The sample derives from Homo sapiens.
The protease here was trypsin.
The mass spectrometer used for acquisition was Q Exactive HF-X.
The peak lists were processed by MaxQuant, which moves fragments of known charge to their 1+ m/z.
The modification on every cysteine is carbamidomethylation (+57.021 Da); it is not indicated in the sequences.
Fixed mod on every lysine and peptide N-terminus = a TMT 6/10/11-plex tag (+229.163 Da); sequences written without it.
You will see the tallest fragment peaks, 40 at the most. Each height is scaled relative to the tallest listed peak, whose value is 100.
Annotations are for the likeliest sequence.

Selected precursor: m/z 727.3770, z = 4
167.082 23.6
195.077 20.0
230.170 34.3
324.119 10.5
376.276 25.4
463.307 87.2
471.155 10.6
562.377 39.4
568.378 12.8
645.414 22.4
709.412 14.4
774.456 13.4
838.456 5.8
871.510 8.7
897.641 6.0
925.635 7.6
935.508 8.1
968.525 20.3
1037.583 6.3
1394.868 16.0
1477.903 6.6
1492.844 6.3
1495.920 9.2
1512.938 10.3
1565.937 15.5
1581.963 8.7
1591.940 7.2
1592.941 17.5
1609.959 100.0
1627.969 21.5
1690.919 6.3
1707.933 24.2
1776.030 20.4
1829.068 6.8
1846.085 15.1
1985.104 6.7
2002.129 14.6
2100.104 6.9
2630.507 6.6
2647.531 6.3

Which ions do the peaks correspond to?
376.276 -> y1; 463.307 -> y2; 562.377 -> y3; 709.412 -> y4; 838.456 -> y5; 935.508 -> y6; 1492.844 -> b8; 1707.933 -> b10; 645.414 -> y4-CH4SO; 774.456 -> y5-CH4SO; 871.510 -> y6-CH4SO; 568.378 -> b3-H3PO4; 925.635 -> b4-H3PO4; 1394.868 -> b8-H3PO4; 1495.920 -> b9-H3PO4; 1609.959 -> b10-H3PO4; 1690.919 -> b10-NH3; 2100.104 -> b14-H3PO4; 230.170 -> whole tag

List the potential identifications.
RLS[Phospho]KPPFQTNPS[Phospho]PEM[Oxidation]VSK - probable, 95%

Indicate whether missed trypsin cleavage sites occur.
1 (after R1).

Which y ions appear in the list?
y1, y2, y3, y4, y5 and y6.